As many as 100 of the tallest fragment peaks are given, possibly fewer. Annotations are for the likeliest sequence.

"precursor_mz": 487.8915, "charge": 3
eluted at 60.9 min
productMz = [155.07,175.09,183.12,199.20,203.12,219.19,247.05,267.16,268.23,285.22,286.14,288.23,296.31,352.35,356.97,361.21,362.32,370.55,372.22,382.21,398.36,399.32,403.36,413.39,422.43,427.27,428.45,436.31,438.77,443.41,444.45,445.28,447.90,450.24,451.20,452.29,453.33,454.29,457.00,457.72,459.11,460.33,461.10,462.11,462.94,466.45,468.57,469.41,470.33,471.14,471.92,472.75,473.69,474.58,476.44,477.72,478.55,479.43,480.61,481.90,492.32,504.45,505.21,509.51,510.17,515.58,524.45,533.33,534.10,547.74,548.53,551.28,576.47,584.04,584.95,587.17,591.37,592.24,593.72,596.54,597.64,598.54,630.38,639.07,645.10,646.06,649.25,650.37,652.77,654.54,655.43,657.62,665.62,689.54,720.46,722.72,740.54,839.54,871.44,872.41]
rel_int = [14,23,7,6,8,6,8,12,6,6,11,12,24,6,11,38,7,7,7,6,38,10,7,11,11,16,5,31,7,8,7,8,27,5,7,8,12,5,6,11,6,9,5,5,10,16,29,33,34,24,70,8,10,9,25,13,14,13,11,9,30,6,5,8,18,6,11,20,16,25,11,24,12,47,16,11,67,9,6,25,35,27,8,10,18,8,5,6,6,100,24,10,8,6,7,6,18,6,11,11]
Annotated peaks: y10++ (654.54); y4 (591.37); y2 (361.21); y9++ (597.64); b8++ (436.31); y3 (492.32); b10++ (551.28); y4++ (296.31); y1 (175.09); b2 (155.07); b8 (871.44); y4 isotope (592.24); y6++ (443.41); y2 isotope (362.32)
First choice: GPLESAYMVMWR with a sodium ion in place of a proton (+21.982 Da) (unlocalised)
Assignment confidence: 0.90

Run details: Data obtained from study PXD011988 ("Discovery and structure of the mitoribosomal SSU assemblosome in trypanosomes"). Source species: Trypanosoma brucei brucei TREU927. Experimental condition: strain: TREU927; material: affinity-purified mitoribosomal small subunit assembly intermediate. Enzymatic digestion was performed using trypsin. Which instrument? LTQ Orbitrap Elite. Fragment m/z values are accurate only to about 0.5.